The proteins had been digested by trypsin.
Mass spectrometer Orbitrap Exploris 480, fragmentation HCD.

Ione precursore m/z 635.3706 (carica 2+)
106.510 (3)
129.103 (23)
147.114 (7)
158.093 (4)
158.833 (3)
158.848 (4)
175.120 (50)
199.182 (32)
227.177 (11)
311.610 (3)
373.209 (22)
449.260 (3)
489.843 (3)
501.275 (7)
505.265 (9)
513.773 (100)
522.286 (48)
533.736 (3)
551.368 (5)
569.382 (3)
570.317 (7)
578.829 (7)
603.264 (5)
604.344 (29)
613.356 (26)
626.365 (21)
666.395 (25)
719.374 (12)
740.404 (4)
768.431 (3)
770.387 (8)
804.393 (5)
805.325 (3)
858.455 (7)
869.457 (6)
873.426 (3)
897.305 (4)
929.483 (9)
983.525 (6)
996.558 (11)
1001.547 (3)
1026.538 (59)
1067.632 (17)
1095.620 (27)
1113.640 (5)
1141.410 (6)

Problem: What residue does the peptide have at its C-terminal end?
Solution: Arginine, symbol R.

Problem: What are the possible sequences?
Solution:
- ILPARDTTGAVR | 0.99

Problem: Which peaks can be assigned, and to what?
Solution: 513.77 (y10-NH3²⁺), 1026.54 (y10-NH3), 175.12 (y1), 522.29 (y10²⁺), 199.18 (a2), 604.34 (y6), 1095.62 (b11), 666.40 (b6), 626.37 (p-H2O²⁺), 1067.63 (a11), 719.37 (y7), 996.56 (b10), 227.18 (b2), 929.48 (y9-NH3), 578.83 (y11²⁺), 858.46 (y8-NH3), 570.32 (y11-NH3²⁺), 551.37 (b5), 158.09 (y1-NH3)